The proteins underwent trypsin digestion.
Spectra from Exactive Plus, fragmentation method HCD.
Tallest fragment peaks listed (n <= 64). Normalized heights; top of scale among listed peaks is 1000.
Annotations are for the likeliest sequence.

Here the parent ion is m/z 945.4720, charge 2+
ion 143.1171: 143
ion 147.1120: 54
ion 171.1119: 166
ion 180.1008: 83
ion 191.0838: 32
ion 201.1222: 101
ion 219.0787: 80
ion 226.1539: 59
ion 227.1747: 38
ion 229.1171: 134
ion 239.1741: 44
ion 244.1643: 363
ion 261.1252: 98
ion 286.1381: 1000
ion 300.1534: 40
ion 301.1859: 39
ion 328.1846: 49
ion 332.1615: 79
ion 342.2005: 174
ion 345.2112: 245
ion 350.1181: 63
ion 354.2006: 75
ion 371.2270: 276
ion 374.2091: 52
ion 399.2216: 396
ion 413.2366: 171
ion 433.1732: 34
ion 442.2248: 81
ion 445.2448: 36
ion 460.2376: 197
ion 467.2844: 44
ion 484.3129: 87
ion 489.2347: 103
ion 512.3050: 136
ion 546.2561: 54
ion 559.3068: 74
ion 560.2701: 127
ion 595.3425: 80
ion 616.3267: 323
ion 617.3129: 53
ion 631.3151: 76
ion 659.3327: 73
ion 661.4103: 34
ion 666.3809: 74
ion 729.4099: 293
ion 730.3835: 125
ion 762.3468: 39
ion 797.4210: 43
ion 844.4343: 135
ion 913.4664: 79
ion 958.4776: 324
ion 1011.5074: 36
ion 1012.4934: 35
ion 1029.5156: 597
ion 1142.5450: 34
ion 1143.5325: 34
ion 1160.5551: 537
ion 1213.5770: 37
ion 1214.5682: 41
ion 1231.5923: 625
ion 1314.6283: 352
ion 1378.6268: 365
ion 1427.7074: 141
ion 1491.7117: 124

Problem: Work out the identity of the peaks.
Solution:
143.1171  a2
147.1120  y1
171.1119  b2
191.0838  int(M[+15.9949]A-CO)
201.1222  int(DL-CO)
219.0787  int(M[+15.9949]A)
226.1539  y2-H2O
227.1747  int(LL)
229.1171  int(DL)
244.1643  y2
261.1252  int(LM[+15.9949])
286.1381  b3
328.1846  y3-NH3
332.1615  int(LM[+15.9949]A)
342.2005  int(DLL)
345.2112  y3
350.1181  int(M[+15.9949]AM)
371.2270  a4
374.2091  int(LLM[+15.9949])
399.2216  b4
442.2248  y4-H2O
445.2448  int(LLM[+15.9949]A)
460.2376  y4
484.3129  a5
489.2347  int(DLLM[+15.9949])
512.3050  b5
559.3068  y5
595.3425  b6-CH4SO
616.3267  y6
666.3809  b7-CH4SO
729.4099  y7
730.3835  b7
797.4210  b8-CH4SO
844.4343  y8
913.4664  precursor-CH4SO²⁺
958.4776  y9
1011.5074  y10-H2O
1012.4934  y10-NH3
1029.5156  y10
1142.5450  y11-H2O
1160.5551  y11
1213.5770  y12-H2O
1214.5682  y12-NH3
1231.5923  y12
1314.6283  y13-CH4SO
1378.6268  y13
1427.7074  y14-CH4SO
1491.7117  y14

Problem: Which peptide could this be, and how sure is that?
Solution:
1. AVDLLM[+15.9949]AMANDLGVDTPK [confident]

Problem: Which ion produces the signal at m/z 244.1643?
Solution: m/z: 244.1643 | Ion: y2 | Description: the last 2 residues (PK), charge 1+

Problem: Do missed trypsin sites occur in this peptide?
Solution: No missed cleavages.

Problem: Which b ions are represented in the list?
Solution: b2, b3, b4, b5 and b7.